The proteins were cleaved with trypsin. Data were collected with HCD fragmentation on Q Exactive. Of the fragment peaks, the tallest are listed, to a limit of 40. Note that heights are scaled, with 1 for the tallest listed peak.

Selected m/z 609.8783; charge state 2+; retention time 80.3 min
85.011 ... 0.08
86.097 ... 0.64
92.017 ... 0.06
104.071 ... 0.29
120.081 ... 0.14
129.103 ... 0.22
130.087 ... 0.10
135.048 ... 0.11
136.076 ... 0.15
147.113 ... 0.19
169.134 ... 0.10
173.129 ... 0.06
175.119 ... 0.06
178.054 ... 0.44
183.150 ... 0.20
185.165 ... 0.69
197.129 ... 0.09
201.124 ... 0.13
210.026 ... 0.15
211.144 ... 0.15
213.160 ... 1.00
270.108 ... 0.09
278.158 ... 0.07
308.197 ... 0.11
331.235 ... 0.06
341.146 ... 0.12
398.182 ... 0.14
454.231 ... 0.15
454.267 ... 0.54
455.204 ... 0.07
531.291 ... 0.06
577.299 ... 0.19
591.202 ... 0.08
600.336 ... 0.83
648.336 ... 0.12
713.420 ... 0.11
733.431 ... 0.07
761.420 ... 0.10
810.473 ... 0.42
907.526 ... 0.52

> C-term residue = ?
That is lysine (K).

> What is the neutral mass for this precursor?
Neutral mass: 1217.742 Da; formula: (m/z − 1.00728) × 2.

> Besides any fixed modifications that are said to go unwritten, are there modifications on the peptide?
No, there is none to report.

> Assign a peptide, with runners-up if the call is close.
IVVPPLPGDALK
How sure: very high

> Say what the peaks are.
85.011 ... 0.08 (none)
86.097 ... 0.64 (L/I immonium)
92.017 ... 0.06 (none)
104.071 ... 0.29 (none)
120.081 ... 0.14 (none)
129.103 ... 0.22 (y1-H2O)
130.087 ... 0.10 (y1-NH3)
135.048 ... 0.11 (none)
136.076 ... 0.15 (none)
147.113 ... 0.19 (y1)
169.134 ... 0.10 (VP-CO internal)
173.129 ... 0.06 (none)
175.119 ... 0.06 (none)
178.054 ... 0.44 (none)
183.150 ... 0.20 (PL-CO internal)
185.165 ... 0.69 (a2)
197.129 ... 0.09 (VP internal)
201.124 ... 0.13 (none)
210.026 ... 0.15 (none)
211.144 ... 0.15 (PL internal)
213.160 ... 1.00 (b2)
270.108 ... 0.09 (PGD internal)
278.158 ... 0.07 (none)
308.197 ... 0.11 (PPL internal)
331.235 ... 0.06 (y3)
341.146 ... 0.12 (PGDA internal)
398.182 ... 0.14 (none)
454.231 ... 0.15 (PGDAL internal)
454.267 ... 0.54 (y9++)
455.204 ... 0.07 (none)
531.291 ... 0.06 (none)
577.299 ... 0.19 (PPLPGD internal)
591.202 ... 0.08 (none)
600.336 ... 0.83 (y6)
648.336 ... 0.12 (none)
713.420 ... 0.11 (y7)
733.431 ... 0.07 (none)
761.420 ... 0.10 (none)
810.473 ... 0.42 (y8)
907.526 ... 0.52 (y9)

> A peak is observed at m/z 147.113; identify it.
The identity of the m/z 147.113 peak is y1: the last residue (K), charge 1+.

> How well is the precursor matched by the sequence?
The deviation from the calculated m/z of 609.8765 is +3.0 ppm.